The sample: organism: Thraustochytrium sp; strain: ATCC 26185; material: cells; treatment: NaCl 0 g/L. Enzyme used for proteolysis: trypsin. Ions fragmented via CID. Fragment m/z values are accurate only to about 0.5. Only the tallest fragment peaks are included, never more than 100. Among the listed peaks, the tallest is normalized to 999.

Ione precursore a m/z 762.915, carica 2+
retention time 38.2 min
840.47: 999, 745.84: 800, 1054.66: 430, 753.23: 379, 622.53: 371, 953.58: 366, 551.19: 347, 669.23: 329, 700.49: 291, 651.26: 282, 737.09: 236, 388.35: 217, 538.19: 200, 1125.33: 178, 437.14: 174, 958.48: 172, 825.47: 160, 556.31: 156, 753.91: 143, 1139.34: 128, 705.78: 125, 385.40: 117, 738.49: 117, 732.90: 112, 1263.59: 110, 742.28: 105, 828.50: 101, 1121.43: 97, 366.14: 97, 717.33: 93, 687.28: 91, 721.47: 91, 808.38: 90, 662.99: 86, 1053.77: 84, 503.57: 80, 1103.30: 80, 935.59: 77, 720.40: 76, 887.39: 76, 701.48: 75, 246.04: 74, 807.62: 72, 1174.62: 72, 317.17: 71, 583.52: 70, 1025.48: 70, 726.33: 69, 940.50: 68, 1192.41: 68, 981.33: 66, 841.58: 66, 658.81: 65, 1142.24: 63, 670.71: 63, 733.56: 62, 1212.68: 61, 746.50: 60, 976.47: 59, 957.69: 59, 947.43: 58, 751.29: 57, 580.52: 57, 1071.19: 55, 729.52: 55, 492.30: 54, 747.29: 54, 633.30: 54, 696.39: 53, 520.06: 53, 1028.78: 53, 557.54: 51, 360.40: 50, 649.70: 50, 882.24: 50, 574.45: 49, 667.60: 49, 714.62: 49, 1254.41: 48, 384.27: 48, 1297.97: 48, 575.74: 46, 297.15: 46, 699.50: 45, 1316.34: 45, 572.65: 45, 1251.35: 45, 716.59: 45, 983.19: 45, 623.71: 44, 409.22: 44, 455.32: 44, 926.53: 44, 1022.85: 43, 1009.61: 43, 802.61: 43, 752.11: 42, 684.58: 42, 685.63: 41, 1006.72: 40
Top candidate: VNAVLAEGAPSMPIR
Posterior probability: 90%
Modified residues: none | Calculated monoisotopic mass: 1523.8130 Da | Bond coverage: 5 of 14 | Precursor neutral mass: 1523.815 Da | Residues whose order the peaks leave open: V1-V4, L5-E7, G8-A9, P10-S11, P13-R15
Ion assignments: y3 (385.40); y6 (700.49); y8 (828.50); b4 (384.27); b9 (825.47); b11 (1009.61); y9-NH3 (940.50); b4-H2O (366.14); b6-NH3 (551.19); b9-H2O (807.62); b9-NH3 (808.38); precursor-H2O++ (753.91); y6 iso1 (701.48)